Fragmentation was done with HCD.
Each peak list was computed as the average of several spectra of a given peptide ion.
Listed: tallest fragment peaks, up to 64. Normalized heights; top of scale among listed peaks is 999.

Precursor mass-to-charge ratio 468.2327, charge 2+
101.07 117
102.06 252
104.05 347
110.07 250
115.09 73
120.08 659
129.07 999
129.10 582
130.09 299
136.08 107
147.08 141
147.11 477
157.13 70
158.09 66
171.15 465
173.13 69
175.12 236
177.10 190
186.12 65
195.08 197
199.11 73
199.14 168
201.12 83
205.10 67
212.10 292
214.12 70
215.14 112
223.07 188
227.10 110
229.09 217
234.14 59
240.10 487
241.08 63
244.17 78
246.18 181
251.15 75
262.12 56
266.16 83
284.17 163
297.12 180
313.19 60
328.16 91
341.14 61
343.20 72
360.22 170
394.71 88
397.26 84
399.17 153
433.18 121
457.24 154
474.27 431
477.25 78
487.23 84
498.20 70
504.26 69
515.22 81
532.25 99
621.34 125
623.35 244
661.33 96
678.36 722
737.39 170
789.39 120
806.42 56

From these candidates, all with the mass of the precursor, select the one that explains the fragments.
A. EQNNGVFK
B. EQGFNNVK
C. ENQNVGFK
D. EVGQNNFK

Chosen: B (EQGFNNVK). The b and y ion matches total 3 for A, 7 for B, 2 for C and 2 for D.

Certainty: 99%
Fragment ions:
147.11,y1 +K
246.18,y2 +V
360.22,y3 +N
474.27,y4 +N
621.34,y5 +F
678.36,y6 +G
806.42,y7 +Q
129.10,y1-H2O
130.09,y1-NH3
343.20,y3-NH3
457.24,y4-NH3
661.33,y6-NH3
789.39,y7-NH3
240.10,b2-H2O
241.08,b2-NH3
297.12,b3-H2O
102.06,a1
328.16,int NNV
433.18,int GFNN
101.07,immonium Q
120.08,immonium F